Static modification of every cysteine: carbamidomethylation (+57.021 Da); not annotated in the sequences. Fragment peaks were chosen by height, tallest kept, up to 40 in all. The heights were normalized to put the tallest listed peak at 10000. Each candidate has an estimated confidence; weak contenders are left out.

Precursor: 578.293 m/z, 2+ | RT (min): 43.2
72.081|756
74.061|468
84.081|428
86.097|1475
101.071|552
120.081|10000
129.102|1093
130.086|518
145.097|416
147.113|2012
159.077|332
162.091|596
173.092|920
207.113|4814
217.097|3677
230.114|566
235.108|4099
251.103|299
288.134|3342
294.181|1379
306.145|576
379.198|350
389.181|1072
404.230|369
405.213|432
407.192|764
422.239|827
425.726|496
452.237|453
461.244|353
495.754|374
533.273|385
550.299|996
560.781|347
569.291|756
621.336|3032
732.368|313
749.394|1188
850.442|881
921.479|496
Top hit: FSATQAQQFK
Confidence in the match: confident, 99%
Modifications: none
Elemental formula: C52H78N14O16
Theoretical neutral mass: 1154.5720 Da
Matched intensity: 93%
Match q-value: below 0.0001
From protein: Alpha-mannosidase (CNAG_00696, J9VMA8)
Protein positions: 326-335
Protein's organism: Cryptococcus neoformans
Fragment ions: 74.061 is immonium T, 84.081 is immonium K-NH3, 101.071 is immonium Q, 120.081 is immonium F, 129.102 is y_1-H2O, 130.086 is y_1-NH3, 145.097 is AT-CO internal, 147.113 is y_1, 159.077 is SA internal, 173.092 is AT internal, 207.113 is a_2, 217.097 is b_2-H2O, 230.114 is TQ internal, 235.108 is b_2, 288.134 is b_3-H2O, 294.181 is y_2, 306.145 is b_3, 379.198 is a_4, 389.181 is b_4-H2O, 404.230 is y_3-H2O, 405.213 is y_3-NH3, 407.192 is b_4, 422.239 is y_3, 425.726 is y_7 2+, 452.237 is y_8-H2O 2+, 461.244 is y_8 2+, 495.754 is y_9-H2O 2+, 533.273 is y_4-NH3, 550.299 is y_4, 569.291 is precursor-H2O 2+, 621.336 is y_5, 732.368 is y_6-NH3, 749.394 is y_6, 850.442 is y_7, 921.479 is y_8

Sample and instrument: Biological source: Cryptococcus neoformans VNI. Experimental condition: strain: clinical isolate 2807 (VNI); material: cytoplasmic protein extract of yeast cells; medium: minimal medium. Digestion of the proteins employed trypsin. The measurements were made on Q Exactive HF.